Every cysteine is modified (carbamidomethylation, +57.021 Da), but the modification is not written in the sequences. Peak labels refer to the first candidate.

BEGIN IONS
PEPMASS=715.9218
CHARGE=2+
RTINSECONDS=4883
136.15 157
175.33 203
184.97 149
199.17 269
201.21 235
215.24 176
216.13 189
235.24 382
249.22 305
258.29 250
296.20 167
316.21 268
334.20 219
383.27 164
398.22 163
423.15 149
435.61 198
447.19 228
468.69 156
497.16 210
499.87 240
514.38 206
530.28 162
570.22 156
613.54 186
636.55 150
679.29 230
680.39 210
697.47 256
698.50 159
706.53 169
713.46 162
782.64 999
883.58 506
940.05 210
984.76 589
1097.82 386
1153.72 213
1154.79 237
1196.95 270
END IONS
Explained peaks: 175.33 is y1, 235.24 is b2, 316.21 is b3-H2O, 334.20 is b3, 447.19 is b4, 530.28 is b5-H2O, 782.64 is y8, 883.58 is y9, 984.76 is y10, 1097.82 is y11, 1196.95 is y12
Assignment: YAVLTTPGALAVVR
Confidence in the match: 90%
Could also be: none close
Modifications: none
Molecular formula: C66H111N17O18
Calculated monoisotopic mass: 1429.8293 Da
Backbone bonds with an ion: 6 of 13
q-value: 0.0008
Protein: Pyrrolo-quinoline quinone repeat domain-containing protein (DR_0766, Q9RWA3)
Location: 466-479
Organism: Deinococcus radiodurans
Precursor neutral mass: 1429.829 Da

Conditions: Proteins were cut into peptides with trypsin. Which fragmentation method? HCD. Fragment m/z values are accurate only to about 0.5.